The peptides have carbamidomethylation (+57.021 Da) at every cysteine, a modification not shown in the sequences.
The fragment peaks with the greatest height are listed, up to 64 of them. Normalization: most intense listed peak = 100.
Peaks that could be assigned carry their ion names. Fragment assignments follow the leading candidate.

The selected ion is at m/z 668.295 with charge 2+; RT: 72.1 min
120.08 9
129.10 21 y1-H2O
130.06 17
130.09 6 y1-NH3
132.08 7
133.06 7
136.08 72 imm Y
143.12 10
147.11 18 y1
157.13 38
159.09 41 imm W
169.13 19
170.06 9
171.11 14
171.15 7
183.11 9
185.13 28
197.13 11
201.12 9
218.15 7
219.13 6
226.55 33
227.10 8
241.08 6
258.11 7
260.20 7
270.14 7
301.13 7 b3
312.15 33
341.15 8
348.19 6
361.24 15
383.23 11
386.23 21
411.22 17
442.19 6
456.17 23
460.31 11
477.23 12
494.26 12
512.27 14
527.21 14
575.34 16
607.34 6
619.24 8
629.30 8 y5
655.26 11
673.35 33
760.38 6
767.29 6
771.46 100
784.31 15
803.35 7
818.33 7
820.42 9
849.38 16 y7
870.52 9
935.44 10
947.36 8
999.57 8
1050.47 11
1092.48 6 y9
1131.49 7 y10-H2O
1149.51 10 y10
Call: WGGWGYSYTMK
Estimated probability: 0.95
Competing matches: none
PTMs: none | Formula: C64H82N14O16S | Matched intensity: 22% | Bonds covered: 6 of 10 | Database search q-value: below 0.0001 | Precursor neutral mass: 1334.575 Da

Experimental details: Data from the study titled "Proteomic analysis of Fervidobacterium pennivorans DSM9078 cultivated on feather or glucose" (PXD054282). This sample is of Fervidobacterium pennivorans DSM 9078 origin. Sample conditions: strain: DSM 9078; genome: CP003260. The enzyme used for digestion was trypsin. Data acquired on Orbitrap Exploris 480.